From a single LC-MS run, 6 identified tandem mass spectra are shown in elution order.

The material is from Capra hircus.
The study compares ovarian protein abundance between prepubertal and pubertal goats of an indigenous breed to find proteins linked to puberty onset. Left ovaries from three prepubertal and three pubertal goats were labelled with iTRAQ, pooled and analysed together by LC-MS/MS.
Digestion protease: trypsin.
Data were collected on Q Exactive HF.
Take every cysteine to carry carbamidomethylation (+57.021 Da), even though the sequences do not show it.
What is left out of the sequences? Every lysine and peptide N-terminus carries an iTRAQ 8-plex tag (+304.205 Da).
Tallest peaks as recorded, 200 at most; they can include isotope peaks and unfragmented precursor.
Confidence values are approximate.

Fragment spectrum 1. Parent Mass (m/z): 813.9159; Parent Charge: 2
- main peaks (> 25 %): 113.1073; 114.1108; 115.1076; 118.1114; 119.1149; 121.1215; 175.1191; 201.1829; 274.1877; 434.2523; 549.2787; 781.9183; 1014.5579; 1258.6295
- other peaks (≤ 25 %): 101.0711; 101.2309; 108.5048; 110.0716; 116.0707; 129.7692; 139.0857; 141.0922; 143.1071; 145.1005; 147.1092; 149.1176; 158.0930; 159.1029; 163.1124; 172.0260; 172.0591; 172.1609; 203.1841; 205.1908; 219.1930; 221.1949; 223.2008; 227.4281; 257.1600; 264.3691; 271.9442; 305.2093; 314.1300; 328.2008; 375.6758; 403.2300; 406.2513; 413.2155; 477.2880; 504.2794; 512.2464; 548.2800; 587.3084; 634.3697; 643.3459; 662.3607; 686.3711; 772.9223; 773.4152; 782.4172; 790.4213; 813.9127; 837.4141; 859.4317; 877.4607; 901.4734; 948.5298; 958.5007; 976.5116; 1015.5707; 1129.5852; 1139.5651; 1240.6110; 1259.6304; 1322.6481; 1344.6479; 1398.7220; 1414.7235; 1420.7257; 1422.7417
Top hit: EDIQSVM(ox)TEVR, high
Assigned peaks: 175.1191 -> y1, 274.1877 -> y2, 403.2300 -> y3, 504.2794 -> y4, 837.4141 -> y7, 434.2523 -> b1, 549.2787 -> b2, 662.3607 -> b3, 790.4213 -> b4, 877.4607 -> b5, 976.5116 -> b6, 158.0930 -> y1-NH3, 257.1600 -> y2-NH3, 773.4152 -> y7-CH4SO, 901.4734 -> y8-CH4SO, 1014.5579 -> y9-CH4SO, 1129.5852 -> y10-CH4SO, 859.4317 -> b5-H2O, 958.5007 -> b6-H2O, 634.3697 -> a3, 948.5298 -> a6, 781.9183 -> parent-CH4SO 2+, 101.0711 -> immonium Q, 113.1073 -> tag reporter, 114.1108 -> tag reporter, 115.1076 -> tag reporter, 118.1114 -> tag reporter, 119.1149 -> tag reporter, 121.1215 -> tag reporter, 782.4172 -> parent-CH4SO 2+ 13C

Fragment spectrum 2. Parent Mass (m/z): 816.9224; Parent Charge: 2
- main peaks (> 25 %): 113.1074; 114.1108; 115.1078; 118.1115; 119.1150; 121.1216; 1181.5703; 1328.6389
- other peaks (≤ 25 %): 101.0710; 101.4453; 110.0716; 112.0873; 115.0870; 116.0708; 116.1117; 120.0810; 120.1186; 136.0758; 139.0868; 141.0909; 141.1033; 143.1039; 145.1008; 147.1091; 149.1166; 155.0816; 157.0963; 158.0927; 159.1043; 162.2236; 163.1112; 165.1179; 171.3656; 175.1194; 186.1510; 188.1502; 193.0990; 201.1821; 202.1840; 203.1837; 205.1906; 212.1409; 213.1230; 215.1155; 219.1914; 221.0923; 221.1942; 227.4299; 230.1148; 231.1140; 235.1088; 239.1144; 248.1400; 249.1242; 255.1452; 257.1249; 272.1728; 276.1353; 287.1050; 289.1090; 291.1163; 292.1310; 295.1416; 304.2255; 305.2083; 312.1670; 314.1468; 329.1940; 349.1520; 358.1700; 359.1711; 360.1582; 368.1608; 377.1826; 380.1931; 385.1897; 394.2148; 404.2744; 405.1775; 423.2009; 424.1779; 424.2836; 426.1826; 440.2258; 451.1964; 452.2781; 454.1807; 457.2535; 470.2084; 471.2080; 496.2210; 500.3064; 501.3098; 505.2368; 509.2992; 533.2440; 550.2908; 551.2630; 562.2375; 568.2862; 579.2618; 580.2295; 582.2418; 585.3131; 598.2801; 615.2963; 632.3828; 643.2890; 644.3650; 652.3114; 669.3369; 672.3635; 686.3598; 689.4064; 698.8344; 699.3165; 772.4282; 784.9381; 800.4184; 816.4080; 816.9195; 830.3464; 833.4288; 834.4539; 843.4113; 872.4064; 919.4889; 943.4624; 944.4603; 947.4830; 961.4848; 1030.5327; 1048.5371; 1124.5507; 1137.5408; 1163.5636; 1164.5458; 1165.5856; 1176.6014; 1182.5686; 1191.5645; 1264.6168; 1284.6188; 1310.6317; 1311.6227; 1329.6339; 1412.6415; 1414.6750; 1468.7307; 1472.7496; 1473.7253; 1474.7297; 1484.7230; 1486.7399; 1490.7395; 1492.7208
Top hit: FGYQFTQQGPR, high
Assigned peaks: 175.1194 -> y1, 272.1728 -> y2, 329.1940 -> y3, 457.2535 -> y4, 585.3131 -> y5, 686.3598 -> y6, 833.4288 -> y7, 961.4848 -> y8, 1124.5507 -> y9, 1181.5703 -> y10, 452.2781 -> b1, 509.2992 -> b2, 672.3635 -> b3, 800.4184 -> b4, 947.4830 -> b5, 1048.5371 -> b6, 1176.6014 -> b7, 158.0927 -> y1-NH3, 255.1452 -> y2-NH3, 312.1670 -> y3-NH3, 440.2258 -> y4-NH3, 568.2862 -> y5-NH3, 669.3369 -> y6-NH3, 944.4603 -> y8-NH3, 1163.5636 -> y10-H2O, 1164.5458 -> y10-NH3, 1030.5327 -> b6-H2O, 424.2836 -> a1, 644.3650 -> a3, 772.4282 -> a4, 155.0816 -> internal GP, 193.0990 -> internal GY-CO, 221.0923 -> internal GY, 230.1148 -> internal TQ, 231.1140 -> internal FT-H2O, 248.1400 -> internal QF-CO, 249.1242 -> internal FT, 257.1249 -> internal QQ, 276.1353 -> internal QF, 292.1310 -> internal YQ, 314.1468 -> internal QQG, 349.1520 -> internal GYQ, 358.1700 -> internal TQQ, 359.1711 -> internal QFT-H2O, 377.1826 -> internal QFT, 496.2210 -> internal GYQF, 101.0710 -> immonium Q, 112.0873 -> immonium R-NH3, 136.0758 -> immonium Y, 113.1074 -> tag reporter, 114.1108 -> tag reporter, 115.1078 -> tag reporter, 116.1117 -> tag reporter, 118.1115 -> tag reporter, 119.1150 -> tag reporter, 120.1186 -> tag reporter, 121.1216 -> tag reporter, 1182.5686 -> y10 13C

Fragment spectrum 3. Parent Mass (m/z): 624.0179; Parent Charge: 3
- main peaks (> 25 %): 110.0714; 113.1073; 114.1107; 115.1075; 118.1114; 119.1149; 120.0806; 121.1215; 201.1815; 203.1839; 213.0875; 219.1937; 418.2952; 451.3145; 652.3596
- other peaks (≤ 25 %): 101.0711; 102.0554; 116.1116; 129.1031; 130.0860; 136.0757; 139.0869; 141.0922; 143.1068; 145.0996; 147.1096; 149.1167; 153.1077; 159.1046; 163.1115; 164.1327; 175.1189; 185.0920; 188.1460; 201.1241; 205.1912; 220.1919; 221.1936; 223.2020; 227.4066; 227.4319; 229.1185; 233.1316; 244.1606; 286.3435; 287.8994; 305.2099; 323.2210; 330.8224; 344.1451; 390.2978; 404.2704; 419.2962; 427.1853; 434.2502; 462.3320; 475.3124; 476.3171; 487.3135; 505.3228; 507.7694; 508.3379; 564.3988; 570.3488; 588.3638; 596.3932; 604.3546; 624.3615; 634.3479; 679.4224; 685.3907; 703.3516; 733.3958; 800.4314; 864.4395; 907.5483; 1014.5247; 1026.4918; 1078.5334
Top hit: ISM(ox)PDVDLDLK, high
Assigned peaks: 451.3145 -> y1, 564.3988 -> y2, 679.4224 -> y3, 418.2952 -> b1, 505.3228 -> b2, 652.3596 -> b3, 864.4395 -> b5, 1078.5334 -> b7, 487.3135 -> b2-H2O, 588.3638 -> b3-CH4SO, 634.3479 -> b3-H2O, 390.2978 -> a1, 344.1451 -> internal DLD, 305.2099 -> cleaved tag, 113.1073 -> tag reporter, 114.1107 -> tag reporter, 115.1075 -> tag reporter, 116.1116 -> tag reporter, 118.1114 -> tag reporter, 119.1149 -> tag reporter, 121.1215 -> tag reporter, 419.2962 -> b1 13C

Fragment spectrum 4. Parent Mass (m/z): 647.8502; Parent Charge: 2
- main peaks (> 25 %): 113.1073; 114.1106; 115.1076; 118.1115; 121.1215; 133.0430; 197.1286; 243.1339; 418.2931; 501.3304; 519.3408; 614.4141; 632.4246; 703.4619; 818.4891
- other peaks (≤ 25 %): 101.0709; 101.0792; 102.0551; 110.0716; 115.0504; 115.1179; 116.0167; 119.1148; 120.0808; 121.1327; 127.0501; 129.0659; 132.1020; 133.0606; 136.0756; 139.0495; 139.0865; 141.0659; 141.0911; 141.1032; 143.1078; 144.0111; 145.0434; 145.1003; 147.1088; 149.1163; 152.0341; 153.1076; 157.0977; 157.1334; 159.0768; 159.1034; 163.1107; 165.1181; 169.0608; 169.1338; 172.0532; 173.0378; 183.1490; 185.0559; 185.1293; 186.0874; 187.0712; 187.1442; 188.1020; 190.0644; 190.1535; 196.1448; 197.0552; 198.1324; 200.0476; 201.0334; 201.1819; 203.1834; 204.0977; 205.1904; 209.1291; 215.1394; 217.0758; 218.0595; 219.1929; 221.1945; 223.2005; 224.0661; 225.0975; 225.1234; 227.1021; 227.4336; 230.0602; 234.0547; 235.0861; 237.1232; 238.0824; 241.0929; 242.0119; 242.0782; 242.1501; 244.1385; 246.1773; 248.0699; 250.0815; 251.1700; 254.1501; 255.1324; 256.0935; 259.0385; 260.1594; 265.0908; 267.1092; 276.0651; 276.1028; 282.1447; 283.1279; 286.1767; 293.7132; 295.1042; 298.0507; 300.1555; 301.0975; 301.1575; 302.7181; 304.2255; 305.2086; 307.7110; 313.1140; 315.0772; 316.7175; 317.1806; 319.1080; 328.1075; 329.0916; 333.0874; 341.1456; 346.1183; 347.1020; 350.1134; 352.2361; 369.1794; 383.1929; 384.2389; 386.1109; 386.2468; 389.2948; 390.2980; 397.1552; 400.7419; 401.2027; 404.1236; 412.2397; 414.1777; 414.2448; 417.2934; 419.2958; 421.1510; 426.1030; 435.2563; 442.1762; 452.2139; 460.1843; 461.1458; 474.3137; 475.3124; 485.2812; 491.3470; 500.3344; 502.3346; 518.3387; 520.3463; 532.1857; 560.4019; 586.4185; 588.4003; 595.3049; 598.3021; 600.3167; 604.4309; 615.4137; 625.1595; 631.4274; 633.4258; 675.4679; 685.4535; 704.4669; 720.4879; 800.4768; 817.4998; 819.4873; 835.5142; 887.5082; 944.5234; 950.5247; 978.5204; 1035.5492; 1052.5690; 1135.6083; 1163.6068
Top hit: ITIADCGQI, high
Assigned peaks: 132.1020 -> y1, 260.1594 -> y2, 317.1806 -> y3, 418.2931 -> b1, 519.3408 -> b2, 632.4246 -> b3, 703.4619 -> b4, 818.4891 -> b5, 978.5204 -> b6, 1035.5492 -> b7, 1163.6068 -> b8, 242.1501 -> y2-H2O, 243.1339 -> y2-NH3, 300.1555 -> y3-NH3, 460.1843 -> y4-NH3, 501.3304 -> b2-H2O, 614.4141 -> b3-H2O, 685.4535 -> b4-H2O, 800.4768 -> b5-H2O, 390.2980 -> a1, 491.3470 -> a2, 604.4309 -> a3, 675.4679 -> a4, 950.5247 -> a6, 1135.6083 -> a8, 157.1334 -> internal IA-CO, 159.0768 -> internal AD-CO, 185.1293 -> internal IA, 186.0874 -> internal GQ, 187.0712 -> internal AD, 187.1442 -> internal TI-CO, 190.0644 -> internal CG-CO, 197.1286 -> internal TI-H2O, 215.1394 -> internal TI, 218.0595 -> internal CG, 248.0699 -> internal DC-CO, 276.0651 -> internal DC, 286.1767 -> internal TIA, 333.0874 -> internal DCG, 346.1183 -> internal CGQ, 347.1020 -> internal ADC, 401.2027 -> internal TIAD, 404.1236 -> internal ADCG, 461.1458 -> internal DCGQ, 101.0709 -> immonium Q, 133.0430 -> immonium C(cam), 305.2086 -> cleaved tag, 113.1073 -> tag reporter, 114.1106 -> tag reporter, 115.1076 -> tag reporter, 115.1179 -> tag reporter, 118.1115 -> tag reporter, 119.1148 -> tag reporter, 121.1215 -> tag reporter, 198.1324 -> internal TI-H2O 13C, 244.1385 -> y2-NH3 13C, 301.1575 -> y3-NH3 13C, 419.2958 -> b1 13C, 502.3346 -> b2-H2O 13C, 520.3463 -> b2 13C, 615.4137 -> b3-H2O 13C, 633.4258 -> b3 13C, 704.4669 -> b4 13C, 819.4873 -> b5 13C

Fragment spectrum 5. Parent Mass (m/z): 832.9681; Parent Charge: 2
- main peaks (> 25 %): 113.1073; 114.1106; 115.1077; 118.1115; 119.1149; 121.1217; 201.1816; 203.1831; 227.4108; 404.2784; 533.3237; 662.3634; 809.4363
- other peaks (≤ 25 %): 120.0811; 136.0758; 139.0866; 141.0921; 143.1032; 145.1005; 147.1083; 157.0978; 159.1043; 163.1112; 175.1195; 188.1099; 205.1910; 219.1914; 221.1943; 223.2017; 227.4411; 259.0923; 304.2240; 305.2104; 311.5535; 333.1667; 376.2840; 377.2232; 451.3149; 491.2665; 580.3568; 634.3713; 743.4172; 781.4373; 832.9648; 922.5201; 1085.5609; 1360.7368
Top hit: VEEFLYEK, high
Assigned peaks: 451.3149 -> y1, 580.3568 -> y2, 743.4172 -> y3, 404.2784 -> b1, 533.3237 -> b2, 662.3634 -> b3, 809.4363 -> b4, 922.5201 -> b5, 1085.5609 -> b6, 376.2840 -> a1, 634.3713 -> a3, 781.4373 -> a4, 832.9648 -> parent 2+, 136.0758 -> immonium Y, 305.2104 -> cleaved tag, 113.1073 -> tag reporter, 114.1106 -> tag reporter, 115.1077 -> tag reporter, 118.1115 -> tag reporter, 119.1149 -> tag reporter, 121.1217 -> tag reporter

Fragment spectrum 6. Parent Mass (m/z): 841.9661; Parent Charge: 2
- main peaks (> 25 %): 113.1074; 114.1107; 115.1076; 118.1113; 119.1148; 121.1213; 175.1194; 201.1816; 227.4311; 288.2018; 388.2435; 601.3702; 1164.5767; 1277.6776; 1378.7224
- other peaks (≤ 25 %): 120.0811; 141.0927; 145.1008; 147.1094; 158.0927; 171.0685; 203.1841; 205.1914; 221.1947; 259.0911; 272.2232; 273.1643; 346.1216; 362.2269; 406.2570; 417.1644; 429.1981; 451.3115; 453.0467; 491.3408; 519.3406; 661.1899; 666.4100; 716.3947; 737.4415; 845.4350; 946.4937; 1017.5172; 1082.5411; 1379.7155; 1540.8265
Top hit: TLFATEDALEIR, high
Assigned peaks: 175.1194 -> y1, 288.2018 -> y2, 601.3702 -> y5, 716.3947 -> y6, 845.4350 -> y7, 946.4937 -> y8, 1017.5172 -> y9, 1164.5767 -> y10, 1277.6776 -> y11, 406.2570 -> b1, 519.3406 -> b2, 666.4100 -> b3, 737.4415 -> b4, 158.0927 -> y1-NH3, 491.3408 -> a2, 346.1216 -> internal TED, 429.1981 -> internal EDAL, 113.1074 -> tag reporter, 114.1107 -> tag reporter, 115.1076 -> tag reporter, 118.1113 -> tag reporter, 119.1148 -> tag reporter, 121.1213 -> tag reporter